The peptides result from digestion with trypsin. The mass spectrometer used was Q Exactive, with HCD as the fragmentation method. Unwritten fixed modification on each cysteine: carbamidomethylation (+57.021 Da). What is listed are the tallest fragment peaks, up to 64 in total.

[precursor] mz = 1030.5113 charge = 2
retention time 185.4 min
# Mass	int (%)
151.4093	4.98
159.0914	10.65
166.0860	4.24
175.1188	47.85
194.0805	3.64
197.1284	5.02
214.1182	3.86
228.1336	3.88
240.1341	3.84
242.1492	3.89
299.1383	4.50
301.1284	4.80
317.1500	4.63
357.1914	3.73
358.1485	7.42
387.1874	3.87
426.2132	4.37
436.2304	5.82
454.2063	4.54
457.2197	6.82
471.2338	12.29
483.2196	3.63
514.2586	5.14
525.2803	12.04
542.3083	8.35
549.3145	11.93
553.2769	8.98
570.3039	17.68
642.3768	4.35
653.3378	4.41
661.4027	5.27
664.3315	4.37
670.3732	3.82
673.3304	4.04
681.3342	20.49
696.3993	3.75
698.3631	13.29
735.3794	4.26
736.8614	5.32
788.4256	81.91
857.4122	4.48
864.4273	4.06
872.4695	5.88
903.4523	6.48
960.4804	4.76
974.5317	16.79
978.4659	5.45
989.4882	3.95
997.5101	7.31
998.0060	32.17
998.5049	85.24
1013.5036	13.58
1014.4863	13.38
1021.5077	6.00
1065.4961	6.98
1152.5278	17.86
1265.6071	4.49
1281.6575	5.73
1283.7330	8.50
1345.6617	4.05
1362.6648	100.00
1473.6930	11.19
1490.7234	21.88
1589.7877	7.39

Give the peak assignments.
immonium W = 159.09; y1 = 175.12; int(NV) = 214.12; int(VQ) = 228.13; int(WN) = 301.13; b3 = 357.19; int(GWN) = 358.15; y4 = 436.23; b4-17 = 454.21; int(GWNV) = 457.22; b4 = 471.23; a5 = 542.31; y5 = 549.31; b5-17 = 553.28; b5 = 570.30; b6-17 = 681.33; b6 = 698.36; y7 = 735.38; y14-18(2+) = 736.86; y8 = 864.43; y9 = 978.47; parent-18(2+) = 1021.51; y10 = 1065.50; y11 = 1152.53; y12 = 1265.61; y13 = 1362.66; y14-17 = 1473.69; y14 = 1490.72; y15 = 1589.79

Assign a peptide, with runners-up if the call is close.
LGWNVQPISSNEADLGGFR
Match confidence: high, 99%
Other possibilities: none

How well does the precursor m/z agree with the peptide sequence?
Computed m/z 1030.5134, giving -2.1 ppm error.